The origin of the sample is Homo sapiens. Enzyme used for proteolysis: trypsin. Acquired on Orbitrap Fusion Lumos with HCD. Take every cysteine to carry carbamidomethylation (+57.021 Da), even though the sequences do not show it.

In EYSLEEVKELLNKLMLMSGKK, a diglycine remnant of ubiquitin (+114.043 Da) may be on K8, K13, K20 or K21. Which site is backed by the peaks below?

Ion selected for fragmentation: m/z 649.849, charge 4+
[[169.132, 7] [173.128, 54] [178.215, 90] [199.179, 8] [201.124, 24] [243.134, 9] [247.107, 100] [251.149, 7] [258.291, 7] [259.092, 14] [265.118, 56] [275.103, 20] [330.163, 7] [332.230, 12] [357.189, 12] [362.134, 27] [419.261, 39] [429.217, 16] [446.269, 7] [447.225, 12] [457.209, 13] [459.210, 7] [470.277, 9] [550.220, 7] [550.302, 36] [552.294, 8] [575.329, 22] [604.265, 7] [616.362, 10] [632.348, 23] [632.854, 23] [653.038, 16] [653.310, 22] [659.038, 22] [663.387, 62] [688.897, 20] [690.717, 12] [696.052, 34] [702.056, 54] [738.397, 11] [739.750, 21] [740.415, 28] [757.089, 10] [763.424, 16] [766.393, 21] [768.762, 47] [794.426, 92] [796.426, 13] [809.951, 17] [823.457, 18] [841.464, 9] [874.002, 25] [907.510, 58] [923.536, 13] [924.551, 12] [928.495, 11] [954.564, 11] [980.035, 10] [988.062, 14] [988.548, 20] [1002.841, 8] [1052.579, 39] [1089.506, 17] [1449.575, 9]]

K13 is the modified position, so the peptide reads EYSLEEVKELLNK(gg)LMLMSGKK. y10++ at 632.348, y11++ at 688.897 and y13++ at 809.951: consistent with K13, not with K8. Ion evidence (y6+ at 663.387, y7+ at 794.426 and y8+ at 907.510) fits K13, not K20. Looking at y6+ at 663.387, y7+ at 794.426 and y8+ at 907.510, the match is with K13, not with K21.

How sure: 99%
Labelled peaks:
int(SL-CO)	173.128
int(SL)	201.124
int(LE)	243.134
int(EE)	259.092
a2+	265.118
b2-H2O+	275.103
y3+	332.230
int(NK(gg))	357.189
b3-H2O+	362.134
y4+	419.261
int(SLEE)	459.210
y5+	550.302
y9++	575.329
b5-H2O+	604.265
y10++	632.348
y10++ 13C	632.854
y16+++	659.038
y6+	663.387
y11++	688.897
y17+++	702.056
y18+++	739.750
y19+++	768.762
y7+	794.426
y13++	809.951
y14++	874.002
y8+	907.510
y15++	923.536
y16++	988.062
y17++	1052.579
b9-H2O+	1089.506